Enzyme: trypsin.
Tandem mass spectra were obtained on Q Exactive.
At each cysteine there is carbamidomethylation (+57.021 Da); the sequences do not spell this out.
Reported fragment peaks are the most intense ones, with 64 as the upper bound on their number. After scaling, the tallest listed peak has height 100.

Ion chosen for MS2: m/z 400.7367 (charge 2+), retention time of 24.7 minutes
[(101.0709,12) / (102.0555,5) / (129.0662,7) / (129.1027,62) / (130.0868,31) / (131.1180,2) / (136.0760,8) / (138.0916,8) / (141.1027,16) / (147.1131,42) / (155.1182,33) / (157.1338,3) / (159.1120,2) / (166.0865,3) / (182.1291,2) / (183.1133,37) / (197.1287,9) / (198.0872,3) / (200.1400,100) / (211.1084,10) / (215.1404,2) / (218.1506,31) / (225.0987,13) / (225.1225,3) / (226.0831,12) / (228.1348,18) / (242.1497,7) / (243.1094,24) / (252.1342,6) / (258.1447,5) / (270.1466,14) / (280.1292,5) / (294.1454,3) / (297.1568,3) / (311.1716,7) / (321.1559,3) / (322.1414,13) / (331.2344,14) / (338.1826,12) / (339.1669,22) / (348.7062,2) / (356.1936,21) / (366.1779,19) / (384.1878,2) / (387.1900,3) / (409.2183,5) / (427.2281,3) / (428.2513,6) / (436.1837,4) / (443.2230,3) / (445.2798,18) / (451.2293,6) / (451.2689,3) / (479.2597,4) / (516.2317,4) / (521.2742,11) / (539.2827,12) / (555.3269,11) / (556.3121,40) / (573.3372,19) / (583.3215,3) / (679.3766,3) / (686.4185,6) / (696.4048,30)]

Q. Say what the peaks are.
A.
mz,ion
101.0709,imm. Q
129.1027,y1-H2O
130.0868,y1-NH3
147.1131,y1
200.1400,a2
211.1084,b2-NH3
218.1506,y2
228.1348,b2
242.1497,LQ internal
243.1094,QN internal
331.2344,y3
338.1826,b3-H2O
339.1669,b3-NH3
356.1936,b3
427.2281,QNLA internal
428.2513,y4-NH3
445.2798,y4
555.3269,a5
556.3121,y5-NH3
573.3372,y5
583.3215,b5
686.4185,y6

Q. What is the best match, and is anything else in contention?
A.
1) NLQNLAK, 99%

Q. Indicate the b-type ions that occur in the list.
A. b2, b3 and b5.

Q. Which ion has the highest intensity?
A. You are looking at a2 at m/z 200.1400, which corresponds to the first 2 residues (NL), charge 1+, minus CO.

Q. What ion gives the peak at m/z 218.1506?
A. The peak at m/z 218.1506 is assigned to y2, which represents the last 2 residues (AK), charge 1+.